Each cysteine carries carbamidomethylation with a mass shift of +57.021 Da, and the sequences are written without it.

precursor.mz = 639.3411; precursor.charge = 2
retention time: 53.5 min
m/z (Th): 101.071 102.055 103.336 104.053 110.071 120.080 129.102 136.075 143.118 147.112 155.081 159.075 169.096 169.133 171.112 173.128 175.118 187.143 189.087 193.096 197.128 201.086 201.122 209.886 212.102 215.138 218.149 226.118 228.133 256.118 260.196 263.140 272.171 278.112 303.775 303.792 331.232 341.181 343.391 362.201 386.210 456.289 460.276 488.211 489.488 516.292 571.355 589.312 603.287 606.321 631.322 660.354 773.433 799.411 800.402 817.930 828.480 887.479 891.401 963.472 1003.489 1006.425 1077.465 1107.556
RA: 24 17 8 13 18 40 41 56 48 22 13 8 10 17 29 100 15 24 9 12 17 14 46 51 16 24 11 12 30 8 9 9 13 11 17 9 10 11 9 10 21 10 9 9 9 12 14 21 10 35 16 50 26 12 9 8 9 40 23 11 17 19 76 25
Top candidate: GLGYNIAEELAK (0.99)
Calculated monoisotopic mass: 1276.6663 Da | Error: +1.0 ppm | Bond coverage: 10 of 11 | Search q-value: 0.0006 | Stretches of unproven order: G1-L2
Peak labels:
mz,ion
147.112,y1
218.149,y2
331.232,y3
460.276,y4
589.312,y5
660.354,y6
773.433,y7
887.479,y8
1107.556,y10
171.112,b2
228.133,b3
129.102,y1-H2O
201.122,y2-NH3
488.211,b5-NH3
143.118,a2
102.055,Imm-E
136.075,Imm-Y

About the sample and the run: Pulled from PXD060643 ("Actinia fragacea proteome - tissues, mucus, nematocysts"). Sample species: Actinia fragacea. Conditions of this sample: extract: SDT buffer protein extract, trypsin digest. Digestion enzyme: trypsin. Instrument = Q Exactive HF; fragmentation = HCD.